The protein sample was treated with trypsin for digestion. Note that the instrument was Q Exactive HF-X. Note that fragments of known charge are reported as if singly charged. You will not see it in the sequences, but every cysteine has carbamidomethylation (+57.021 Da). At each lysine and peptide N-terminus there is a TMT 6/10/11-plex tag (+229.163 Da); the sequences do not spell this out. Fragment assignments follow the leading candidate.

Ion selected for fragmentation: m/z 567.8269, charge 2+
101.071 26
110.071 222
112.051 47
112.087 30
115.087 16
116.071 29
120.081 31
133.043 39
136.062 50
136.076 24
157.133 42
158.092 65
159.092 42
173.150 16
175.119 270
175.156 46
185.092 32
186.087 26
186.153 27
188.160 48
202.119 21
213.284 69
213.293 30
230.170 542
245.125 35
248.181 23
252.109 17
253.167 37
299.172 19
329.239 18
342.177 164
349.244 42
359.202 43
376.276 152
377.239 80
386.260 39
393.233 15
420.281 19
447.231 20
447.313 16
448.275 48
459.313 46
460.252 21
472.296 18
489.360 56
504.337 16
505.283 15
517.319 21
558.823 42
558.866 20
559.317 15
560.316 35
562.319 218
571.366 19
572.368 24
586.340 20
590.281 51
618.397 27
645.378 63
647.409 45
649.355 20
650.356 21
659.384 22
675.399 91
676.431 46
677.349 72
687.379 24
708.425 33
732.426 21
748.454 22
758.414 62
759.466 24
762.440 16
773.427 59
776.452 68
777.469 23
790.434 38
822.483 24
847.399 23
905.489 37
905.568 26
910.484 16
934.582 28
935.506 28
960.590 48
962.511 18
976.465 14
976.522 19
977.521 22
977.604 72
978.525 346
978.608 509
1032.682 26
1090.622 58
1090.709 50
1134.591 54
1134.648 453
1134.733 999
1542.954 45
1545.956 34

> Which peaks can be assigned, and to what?
112.087 = immonium R-NH3, 120.081 = immonium F, 158.092 = y1-NH3, 175.119 = y1, 230.170 = intact tag, 245.125 = y2-NH3, 342.177 = y3-NH3, 349.244 = a1, 359.202 = y3, 377.239 = b1, 420.281 = a2, 448.275 = b2, 460.252 = y4, 558.823 = parent-H2O++, 559.317 = parent-NH3++, 562.319 = b3, 647.409 = a4, 675.399 = b4, 687.379 = y6, 748.454 = a5, 758.414 = y7, 776.452 = b5, 1134.648 = parent

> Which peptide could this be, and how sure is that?
FANLTPSR (fairly high)

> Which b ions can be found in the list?
b1, b2, b3, b4 and b5.

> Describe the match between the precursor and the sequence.
Since the calculated m/z is 567.8271, the error works out to -0.3 ppm.